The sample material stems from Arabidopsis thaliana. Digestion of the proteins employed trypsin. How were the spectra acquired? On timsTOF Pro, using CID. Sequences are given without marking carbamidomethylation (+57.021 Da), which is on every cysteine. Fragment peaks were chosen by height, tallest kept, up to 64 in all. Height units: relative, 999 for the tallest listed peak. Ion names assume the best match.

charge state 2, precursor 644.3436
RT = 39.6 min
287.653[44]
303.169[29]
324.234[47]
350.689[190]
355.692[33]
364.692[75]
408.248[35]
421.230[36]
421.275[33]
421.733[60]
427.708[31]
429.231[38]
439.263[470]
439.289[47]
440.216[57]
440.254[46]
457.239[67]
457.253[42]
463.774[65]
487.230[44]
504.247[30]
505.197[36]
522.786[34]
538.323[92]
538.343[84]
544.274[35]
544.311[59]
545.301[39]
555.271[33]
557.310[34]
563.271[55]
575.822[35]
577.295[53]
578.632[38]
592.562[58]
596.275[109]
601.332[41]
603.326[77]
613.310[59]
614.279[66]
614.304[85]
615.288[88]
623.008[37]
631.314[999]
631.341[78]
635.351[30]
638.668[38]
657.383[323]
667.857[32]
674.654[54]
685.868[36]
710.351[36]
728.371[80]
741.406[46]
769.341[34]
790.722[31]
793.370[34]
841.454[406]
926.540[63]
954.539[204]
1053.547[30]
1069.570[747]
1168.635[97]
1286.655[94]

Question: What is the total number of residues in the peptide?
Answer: Its length is 12 residues.

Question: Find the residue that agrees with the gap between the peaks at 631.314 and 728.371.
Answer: The spacing comes out at 97.057. That corresponds to proline (P), residue mass 97.053.

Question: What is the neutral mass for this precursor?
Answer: First m/z − 1.00728, then × 2: 1286.673 Da.

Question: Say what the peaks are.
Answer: 303.169 is b3 | 324.234 is int. PLI | 364.692 is b7^2 | 421.230 is b8^2 | 439.263 is int. PLID | 557.310 is y10^2 | 575.822 is b11-H2O^2 | 613.310 is b6-H2O | 614.279 is b6-NH3 | 631.314 is b6 | 635.351 is p-H2O^2 | 657.383 is y6 | 710.351 is b7-H2O | 728.371 is b7 | 841.454 is b8 | 926.540 is a9 | 954.539 is b9 | 1069.570 is b10 | 1168.635 is b11

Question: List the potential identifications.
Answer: SSKDNVPLIDVT
Match confidence: almost certain, 99%
Alternative assignments: n/a